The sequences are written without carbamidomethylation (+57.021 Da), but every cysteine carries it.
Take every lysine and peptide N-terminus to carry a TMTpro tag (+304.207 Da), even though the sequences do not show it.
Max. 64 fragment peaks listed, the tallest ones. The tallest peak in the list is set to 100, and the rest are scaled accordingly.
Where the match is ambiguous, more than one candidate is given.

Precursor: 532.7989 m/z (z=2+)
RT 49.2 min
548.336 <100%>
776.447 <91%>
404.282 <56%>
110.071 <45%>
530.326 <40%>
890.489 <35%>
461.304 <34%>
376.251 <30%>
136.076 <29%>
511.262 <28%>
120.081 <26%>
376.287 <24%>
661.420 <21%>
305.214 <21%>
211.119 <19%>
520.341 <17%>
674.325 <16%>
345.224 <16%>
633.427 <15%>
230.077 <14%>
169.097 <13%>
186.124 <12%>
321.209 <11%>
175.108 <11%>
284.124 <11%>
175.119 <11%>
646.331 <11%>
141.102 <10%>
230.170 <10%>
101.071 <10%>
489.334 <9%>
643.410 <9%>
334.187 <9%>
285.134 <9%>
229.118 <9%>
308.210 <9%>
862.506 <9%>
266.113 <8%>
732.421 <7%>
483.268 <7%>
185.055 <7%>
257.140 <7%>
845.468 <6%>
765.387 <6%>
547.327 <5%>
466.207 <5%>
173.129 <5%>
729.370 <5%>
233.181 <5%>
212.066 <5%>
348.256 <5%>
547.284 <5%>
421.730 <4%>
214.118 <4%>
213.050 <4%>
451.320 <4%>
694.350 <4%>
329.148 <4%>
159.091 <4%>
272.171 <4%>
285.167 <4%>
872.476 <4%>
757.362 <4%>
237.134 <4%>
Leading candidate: VGSLDNVG
Estimated confidence: 98%
Mods: only the fixed ones; Calculated mass: 1063.5834 Da; Error: -0.2 ppm; Explained intensity: 53%; Cleavages seen: 6 of 7; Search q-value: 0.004; Termini: one end was not made by the enzyme; Residues whose order the peaks leave open: V7-G8
Fragment assignments: 548.336 b3, 776.447 b5, 404.282 b1, 530.326 b3-H2O, 890.489 b6, 461.304 b2, 376.287 a1, 661.420 b4, 305.214 whole tag, 520.341 a3, 633.427 a4, 230.077 internal-DN, 186.124 internal-NV-CO, 175.108 y2, 643.410 b4-H2O, 229.118 internal-LD, 214.118 internal-NV, 329.148 internal-DNV, 872.476 b6-H2O

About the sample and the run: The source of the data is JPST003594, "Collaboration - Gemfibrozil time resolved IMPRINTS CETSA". This one is from Homo sapiens. Experimental condition: strain: PC3; fraction: 5. The protease here was trypsin. The spectra come from Q Exactive, and fragmentation was by HCD.